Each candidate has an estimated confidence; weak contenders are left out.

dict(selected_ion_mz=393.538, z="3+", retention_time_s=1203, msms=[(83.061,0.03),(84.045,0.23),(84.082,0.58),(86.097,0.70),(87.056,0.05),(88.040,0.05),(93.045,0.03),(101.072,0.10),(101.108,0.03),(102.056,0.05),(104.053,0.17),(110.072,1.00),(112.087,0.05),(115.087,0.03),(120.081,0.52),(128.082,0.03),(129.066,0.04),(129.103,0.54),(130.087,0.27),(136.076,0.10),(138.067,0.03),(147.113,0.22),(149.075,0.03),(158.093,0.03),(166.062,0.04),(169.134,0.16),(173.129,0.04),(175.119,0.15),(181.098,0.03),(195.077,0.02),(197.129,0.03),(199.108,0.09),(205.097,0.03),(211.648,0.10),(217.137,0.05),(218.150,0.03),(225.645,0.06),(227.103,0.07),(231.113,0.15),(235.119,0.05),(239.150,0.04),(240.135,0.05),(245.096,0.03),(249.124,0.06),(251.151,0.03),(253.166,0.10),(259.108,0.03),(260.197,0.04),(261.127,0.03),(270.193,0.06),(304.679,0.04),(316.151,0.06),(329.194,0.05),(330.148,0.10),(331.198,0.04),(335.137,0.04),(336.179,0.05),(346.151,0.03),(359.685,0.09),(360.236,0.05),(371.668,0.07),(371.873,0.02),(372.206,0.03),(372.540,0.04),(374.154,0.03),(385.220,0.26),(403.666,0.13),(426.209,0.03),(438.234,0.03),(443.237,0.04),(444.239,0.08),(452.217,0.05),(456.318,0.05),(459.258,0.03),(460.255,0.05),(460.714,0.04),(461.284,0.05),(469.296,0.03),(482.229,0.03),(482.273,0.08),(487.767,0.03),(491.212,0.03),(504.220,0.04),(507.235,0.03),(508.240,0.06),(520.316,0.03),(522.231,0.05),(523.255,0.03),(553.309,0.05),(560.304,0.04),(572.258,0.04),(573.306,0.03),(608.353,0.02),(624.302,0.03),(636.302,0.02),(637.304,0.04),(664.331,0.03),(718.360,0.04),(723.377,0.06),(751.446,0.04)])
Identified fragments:
147.113 y1 +K
260.197 y2 +L
520.316 y4 +M[Oxidation]L
329.194 y5++ +H
235.119 b2 +HP
522.231 b5 +EAS
330.148 b6++ +H
403.666 b7++ +M[Oxidation]
129.103 y1-H2O
130.087 y1-NH3
456.318 y4-CH4SO
751.446 y7-CH4SO
346.151 b3-H2O
504.220 b5-H2O
372.206 precursor-CH4SO+++
84.045 Imm-E-H2O
84.082 Imm-K-NH3
86.097 Imm-L/I
101.108 Imm-K
102.056 Imm-E
104.053 Imm-M
110.072 Imm-H
372.540 precursor-CH4SO+++ M+1
Best hit: HPEASHM[Oxidation]LLK
Est. probability: 0.99
Could also be: -
PTMs: oxidation on M7
Formula: C51H83N15O15S
Monoisotopic mass: 1177.5914 Da
Backbone bonds with an ion: 6 of 9
Source protein: Uroporphyrinogen decarboxylase (UROD, A0A671WWX7)
Order not shown by the fragments: H1-P2, E3-S5

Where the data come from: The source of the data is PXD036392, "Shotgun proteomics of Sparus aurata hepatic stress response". The analysed material came from Sparus aurata. Proteins were digested with trypsin. MS/MS acquired on Q Exactive.